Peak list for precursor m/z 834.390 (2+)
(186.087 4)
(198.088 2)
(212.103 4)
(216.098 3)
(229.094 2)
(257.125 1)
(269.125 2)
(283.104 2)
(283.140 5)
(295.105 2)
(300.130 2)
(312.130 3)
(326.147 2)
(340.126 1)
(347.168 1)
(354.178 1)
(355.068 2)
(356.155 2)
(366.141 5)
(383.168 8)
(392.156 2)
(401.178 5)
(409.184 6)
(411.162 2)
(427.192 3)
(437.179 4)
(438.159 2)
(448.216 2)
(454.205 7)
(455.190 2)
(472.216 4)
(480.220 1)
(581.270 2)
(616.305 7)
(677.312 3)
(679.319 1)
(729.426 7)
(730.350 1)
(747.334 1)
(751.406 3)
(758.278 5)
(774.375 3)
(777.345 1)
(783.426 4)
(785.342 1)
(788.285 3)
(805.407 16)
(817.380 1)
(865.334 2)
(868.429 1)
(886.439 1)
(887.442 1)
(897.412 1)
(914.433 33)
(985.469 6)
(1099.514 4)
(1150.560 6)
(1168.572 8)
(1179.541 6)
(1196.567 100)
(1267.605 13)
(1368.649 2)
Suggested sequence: ANNTAPNAPSNPATGS[+27.9949]R, probability 80%
Fragment annotation:
(186.087 4) "b2"
(198.088 2) "internal NT-H2O"
(212.103 4) "internal PN"
(216.098 3) "internal NT"
(229.094 2) "internal NN"
(257.125 1) "?"
(269.125 2) "?"
(283.104 2) "b3-NH3"
(283.140 5) "internal APN"
(295.105 2) "?"
(300.130 2) "b3"
(312.130 3) "?"
(326.147 2) "?"
(340.126 1) "?"
(347.168 1) "y3"
(354.178 1) "internal APNA"
(355.068 2) "?"
(356.155 2) "?"
(366.141 5) "?"
(383.168 8) "b4-H2O"
(392.156 2) "?"
(401.178 5) "b4"
(409.184 6) "?"
(411.162 2) "?"
(427.192 3) "?"
(437.179 4) "?"
(438.159 2) "?"
(448.216 2) "y4"
(454.205 7) "b5-H2O"
(455.190 2) "b5-NH3"
(472.216 4) "b5"
(480.220 1) "?"
(581.270 2) "internal PNAPSN"
(616.305 7) "y6"
(677.312 3) "?"
(679.319 1) "?"
(729.426 7) "?"
(730.350 1) "y7"
(747.334 1) "?"
(751.406 3) "?"
(758.278 5) "?"
(774.375 3) "?"
(777.345 1) "?"
(783.426 4) "?"
(785.342 1) "?"
(788.285 3) "?"
(805.407 16) "?"
(817.380 1) "y8"
(865.334 2) "?"
(868.429 1) "?"
(886.439 1) "?"
(887.442 1) "?"
(897.412 1) "y9-NH3"
(914.433 33) "y9"
(985.469 6) "y10"
(1099.514 4) "y11"
(1150.560 6) "?"
(1168.572 8) "?"
(1179.541 6) "y12-NH3"
(1196.567 100) "y12"
(1267.605 13) "y13"
(1368.649 2) "y14"

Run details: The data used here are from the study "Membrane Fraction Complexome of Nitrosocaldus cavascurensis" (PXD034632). The sample comes from Candidatus Nitrosocaldus cavascurensis. Experimental condition: material: cell membrane fraction; medium: freshwater medium with 1 mM ammonium chloride and 1 mM pyruvate; setting: bioreactor batch culture at 68 °C, pH 7.0; extract: n-dodecyl-beta-D-maltoside solubilized membrane proteins, blue-native PAGE gel bands. The peptides result from digestion with trypsin. Spectra from Q Exactive HF. The software merged each recognised isotope cluster into one peak at charge 1.